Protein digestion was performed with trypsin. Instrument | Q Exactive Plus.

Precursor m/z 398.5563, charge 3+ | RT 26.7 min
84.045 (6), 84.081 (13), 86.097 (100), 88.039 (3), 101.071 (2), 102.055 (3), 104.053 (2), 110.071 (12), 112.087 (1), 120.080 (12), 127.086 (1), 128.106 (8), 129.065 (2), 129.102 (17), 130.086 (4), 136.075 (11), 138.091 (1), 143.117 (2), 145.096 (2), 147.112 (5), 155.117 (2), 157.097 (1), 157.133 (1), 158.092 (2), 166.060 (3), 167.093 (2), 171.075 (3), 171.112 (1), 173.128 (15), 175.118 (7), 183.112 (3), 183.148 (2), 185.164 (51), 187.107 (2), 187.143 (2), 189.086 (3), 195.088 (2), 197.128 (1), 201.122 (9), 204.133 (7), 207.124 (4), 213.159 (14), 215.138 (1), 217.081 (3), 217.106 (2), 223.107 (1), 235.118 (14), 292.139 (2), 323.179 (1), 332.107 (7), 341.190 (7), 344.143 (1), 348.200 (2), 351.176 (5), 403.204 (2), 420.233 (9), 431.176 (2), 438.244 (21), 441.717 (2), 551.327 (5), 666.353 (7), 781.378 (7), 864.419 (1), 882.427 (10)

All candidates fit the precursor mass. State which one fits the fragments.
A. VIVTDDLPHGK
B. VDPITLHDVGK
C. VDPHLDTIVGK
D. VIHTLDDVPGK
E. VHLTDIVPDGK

Candidate A, VIVTDDLPHGK. Counting the matched b and y ions gives 10 for A, 2 for B, 2 for C, 3 for D and 2 for E.

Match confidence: 99%
Assigned peaks:
imm. L/I	86.10
a2	185.16
y4	438.24
y1-H2O	129.10
int VT-CO	173.13
int PH	235.12
b2	213.16
imm. K-NH3	84.08
imm. H	110.07
y8	882.43
int VT	201.12
y4-H2O	420.23
y2	204.13
y7	781.38
y3	341.19
int TDD	332.11
y6	666.35
y5	551.33
y1	147.11
int PH-CO	207.12
y1-NH3	130.09
int TD	217.08
int TD-CO	189.09
imm. D	88.04
int VT-H2O	183.11
y2-NH3	187.11
int HG	195.09
int PHG	292.14
y8++	441.72
int HG-CO	167.09
int LPH	348.20
int VTDD	431.18
y8-H2O	864.42
int DDL	344.14
y3-H2O	323.18